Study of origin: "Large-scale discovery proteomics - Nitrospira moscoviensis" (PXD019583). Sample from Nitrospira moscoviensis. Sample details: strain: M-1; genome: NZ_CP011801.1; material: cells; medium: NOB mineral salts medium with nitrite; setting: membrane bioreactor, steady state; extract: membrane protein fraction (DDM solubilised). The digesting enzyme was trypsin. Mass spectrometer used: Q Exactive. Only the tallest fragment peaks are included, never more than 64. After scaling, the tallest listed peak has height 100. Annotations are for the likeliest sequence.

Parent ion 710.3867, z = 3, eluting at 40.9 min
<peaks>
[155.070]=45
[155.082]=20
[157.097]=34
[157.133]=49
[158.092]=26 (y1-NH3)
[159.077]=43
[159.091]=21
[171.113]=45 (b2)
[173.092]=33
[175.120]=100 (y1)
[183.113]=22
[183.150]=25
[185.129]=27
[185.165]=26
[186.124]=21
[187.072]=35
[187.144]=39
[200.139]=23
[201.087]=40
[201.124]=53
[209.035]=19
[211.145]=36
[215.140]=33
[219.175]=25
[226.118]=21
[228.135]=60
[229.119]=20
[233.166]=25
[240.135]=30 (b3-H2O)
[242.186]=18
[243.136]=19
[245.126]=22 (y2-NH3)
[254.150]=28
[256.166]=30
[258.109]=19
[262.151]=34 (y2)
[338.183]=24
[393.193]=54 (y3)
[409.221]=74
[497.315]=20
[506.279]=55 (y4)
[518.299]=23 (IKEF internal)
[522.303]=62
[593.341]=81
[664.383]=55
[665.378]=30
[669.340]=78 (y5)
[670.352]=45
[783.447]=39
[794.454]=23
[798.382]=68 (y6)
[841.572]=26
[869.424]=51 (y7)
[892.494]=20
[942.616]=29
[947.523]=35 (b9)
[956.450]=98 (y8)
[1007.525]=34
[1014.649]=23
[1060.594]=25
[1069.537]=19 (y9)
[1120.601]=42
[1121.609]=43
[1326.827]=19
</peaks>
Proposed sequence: GLSATIKEFLLSAEYIMSR (prob. 99%)
PTMs: none | Calculated monoisotopic mass: 2128.1238 Da | Share of listed intensity explained: 31% | Backbone bonds with an ion: 11 of 18 | Residues whose order the peaks leave open: G1-L2, S3-F9